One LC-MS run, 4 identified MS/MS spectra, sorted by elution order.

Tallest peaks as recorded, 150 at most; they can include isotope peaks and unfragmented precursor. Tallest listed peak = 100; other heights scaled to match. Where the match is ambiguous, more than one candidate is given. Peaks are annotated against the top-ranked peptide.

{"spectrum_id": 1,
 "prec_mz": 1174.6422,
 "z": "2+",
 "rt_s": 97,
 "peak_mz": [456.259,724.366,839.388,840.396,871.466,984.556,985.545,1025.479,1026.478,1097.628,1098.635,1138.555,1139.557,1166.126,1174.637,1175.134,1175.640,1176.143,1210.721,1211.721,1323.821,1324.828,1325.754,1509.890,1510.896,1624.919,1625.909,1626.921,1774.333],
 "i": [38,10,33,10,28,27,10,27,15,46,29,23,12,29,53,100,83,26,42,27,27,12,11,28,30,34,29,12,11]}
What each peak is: 456.26 [y4] | 871.47 [y8] | 984.56 [y9 +L] | 1097.63 [y10 +L] | 1210.72 [y11 +I] | 1323.82 [y12 +I] | 1509.89 [y13 +W] | 1624.92 [y14 +D] | 724.37 [b7] | 839.39 [b8 +D] | 1025.48 [b9 +W] | 1138.56 [b10 +I] | 1166.13 [prec-NH3++] | 1174.64 [prec++] | 840.40 [b8 M+1] | 1026.48 [b9 M+1] | 1098.64 [y10 M+1] | 1139.56 [b10 M+1] | 1175.13 [prec++ M+1] | 1175.64 [prec++ M+2] | 1176.14 [prec++ M+3] | 1211.72 [y11 M+1] | 1324.83 [y12 M+1] | 1510.90 [y13 M+1] | 1625.91 [y14 M+1] | 1626.92 [y14 M+2]
Ranking:
1. IGSESLHDWIILLNTSIPSPR (probable)
PTMs: none | Residues the ladder does not order: I1-H7, N14-I17, P18-R21

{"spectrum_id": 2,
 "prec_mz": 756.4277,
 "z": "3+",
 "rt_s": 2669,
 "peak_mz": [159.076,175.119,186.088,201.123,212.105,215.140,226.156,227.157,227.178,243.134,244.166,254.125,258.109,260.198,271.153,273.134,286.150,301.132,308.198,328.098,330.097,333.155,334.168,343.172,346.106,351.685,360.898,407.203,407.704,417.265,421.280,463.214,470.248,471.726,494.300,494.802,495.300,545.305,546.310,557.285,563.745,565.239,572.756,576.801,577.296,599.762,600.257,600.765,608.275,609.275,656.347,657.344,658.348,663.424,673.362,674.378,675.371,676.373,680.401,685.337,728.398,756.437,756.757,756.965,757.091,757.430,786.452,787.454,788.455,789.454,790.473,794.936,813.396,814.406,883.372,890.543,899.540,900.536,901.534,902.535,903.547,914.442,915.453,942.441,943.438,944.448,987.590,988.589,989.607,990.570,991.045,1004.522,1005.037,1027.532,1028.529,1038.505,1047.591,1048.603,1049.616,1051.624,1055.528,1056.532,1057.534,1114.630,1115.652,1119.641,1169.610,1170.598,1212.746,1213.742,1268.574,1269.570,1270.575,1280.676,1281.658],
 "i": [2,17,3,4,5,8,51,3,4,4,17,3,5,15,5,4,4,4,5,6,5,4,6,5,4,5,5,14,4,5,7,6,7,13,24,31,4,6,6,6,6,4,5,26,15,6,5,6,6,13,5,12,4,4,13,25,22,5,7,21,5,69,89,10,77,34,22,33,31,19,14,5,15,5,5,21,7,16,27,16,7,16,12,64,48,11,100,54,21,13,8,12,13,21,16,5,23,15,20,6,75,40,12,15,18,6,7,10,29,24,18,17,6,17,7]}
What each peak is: 260.20 [y2 +LK] | 680.40 [y6] | 890.54 [y8 +PI] | 987.59 [y9 +P] | 494.30 [y9++] | 1212.75 [y11 +PK] | 663.42 [y12++ +L] | 271.15 [b2 +NR] | 470.25 [b4 +QA] | 557.29 [b5 +S] | 685.34 [b6 +Q] | 343.17 [b6++] | 813.40 [b7 +Q] | 407.20 [b7++] | 942.44 [b8 +E] | 471.73 [b8++] | 1055.53 [b9 +L] | 576.80 [b10++ +P] | 1280.68 [b11 +K] | 1004.52 [b18++] | 254.13 [b2-NH3] | 334.17 [b6-H2O++] | 463.21 [b8-NH3++] | 1038.51 [b9-NH3] | 657.34 [a6] | 914.44 [a8] | 1027.53 [a9] | 159.08 [internal AS] | 201.12 [internal LS] | 215.14 [internal EL-CO] | 226.16 [internal PK] | 227.18 [internal IL] | 243.13 [internal EL] | 258.11 [internal QE] | 308.20 [internal PPI] | 421.28 [internal PPIL] | 227.16 [internal PK M+1] | 407.70 [b7++ M+1] | 658.35 [a6 M+1] | 814.41 [b7 M+1] | 915.45 [a8 M+1] | 943.44 [b8 M+1] | 944.45 [b8 M+2] | 988.59 [y9 M+1] | 1028.53 [a9 M+1] | 1056.53 [b9 M+1] | 1057.53 [b9 M+2] | 1213.74 [y11 M+1]
Ranking:
1. NRQASQQELPKPPILSGYLK (secure)
PTMs: none | Residues the ladder does not order: N1-R2, Q3-A4, P13-I14, L15-Y18, L19-K20

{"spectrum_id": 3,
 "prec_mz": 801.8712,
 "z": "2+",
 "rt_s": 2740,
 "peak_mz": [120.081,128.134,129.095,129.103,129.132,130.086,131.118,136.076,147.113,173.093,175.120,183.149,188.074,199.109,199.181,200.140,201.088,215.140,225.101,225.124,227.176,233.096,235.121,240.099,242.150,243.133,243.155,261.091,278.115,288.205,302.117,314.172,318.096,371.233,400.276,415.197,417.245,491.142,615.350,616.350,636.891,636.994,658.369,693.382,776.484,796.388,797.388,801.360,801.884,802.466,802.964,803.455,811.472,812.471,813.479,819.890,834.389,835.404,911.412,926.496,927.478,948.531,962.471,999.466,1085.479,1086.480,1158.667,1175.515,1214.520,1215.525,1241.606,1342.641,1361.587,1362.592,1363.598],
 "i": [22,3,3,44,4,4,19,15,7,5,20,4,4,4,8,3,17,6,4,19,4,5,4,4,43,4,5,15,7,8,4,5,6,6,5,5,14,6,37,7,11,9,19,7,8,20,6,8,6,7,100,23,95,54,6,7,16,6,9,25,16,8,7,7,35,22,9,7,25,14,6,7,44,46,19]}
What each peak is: 175.12 [y1 +R] | 288.21 [y2 +I] | 417.25 [y3 +E] | 796.39 [y6 +YTD] | 911.41 [y7 +D] | 1085.48 [y9 +SS] | 1214.52 [y10 +E] | 1361.59 [y11 +F] | 242.15 [b2 +LQ] | 225.12 [b2-NH3] | 120.08 [immonium F] | 136.08 [immonium Y] | 243.16 [b2 M+1] | 797.39 [y6 M+1] | 1086.48 [y9 M+1] | 1215.53 [y10 M+1] | 1362.59 [y11 M+1] | 1363.60 [y11 M+2]
Ranking:
1. LQFESSDYTDEIR (secure)
PTMs: none | Residues the ladder does not order: L1-Q2, Y8-D10

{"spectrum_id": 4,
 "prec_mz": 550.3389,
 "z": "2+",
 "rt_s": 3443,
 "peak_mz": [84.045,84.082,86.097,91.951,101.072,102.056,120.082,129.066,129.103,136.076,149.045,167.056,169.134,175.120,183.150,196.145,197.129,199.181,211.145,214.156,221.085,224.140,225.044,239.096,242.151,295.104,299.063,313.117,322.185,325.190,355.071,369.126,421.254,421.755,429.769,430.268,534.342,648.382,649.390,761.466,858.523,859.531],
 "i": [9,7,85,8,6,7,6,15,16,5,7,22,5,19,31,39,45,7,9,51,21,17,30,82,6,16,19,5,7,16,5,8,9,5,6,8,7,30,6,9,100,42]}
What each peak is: 175.12 [y1 +R] | 322.19 [y2 +F] | 421.25 [y3 +V] | 534.34 [y4 +I] | 648.38 [y5 +N] | 761.47 [y6 +L] | 858.52 [y7 +P] | 429.77 [y7++] | 242.15 [b2 +QL] | 224.14 [b2-H2O] | 101.07 [a1] | 214.16 [a2] | 183.15 [internal LP-CO] | 211.15 [internal LP] | 325.19 [internal PLN] | 84.05 [immonium Q-NH3] | 86.10 [immonium L/I] | 120.08 [immonium F] | 649.39 [y5 M+1] | 859.53 [y7 M+1]
Ranking:
1. QLPLNIVFR (secure)
PTMs: none | Residues the ladder does not order: Q1-L2

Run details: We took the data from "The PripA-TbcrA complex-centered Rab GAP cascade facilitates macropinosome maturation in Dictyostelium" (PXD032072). The material is from Dictyostelium discoideum. The study identifies the PripA-TbcrA complex acting as a Rab GAP cascade during macropinosome maturation in Dictyostelium. Proteins bound to PripA-GFP were pulled down with anti-GFP beads, separated by SDS-PAGE, and each lane was cut into three slices for LC-MS/MS. Proteins were digested with trypsin. MS2 spectra: HCD, acquired on Q Exactive.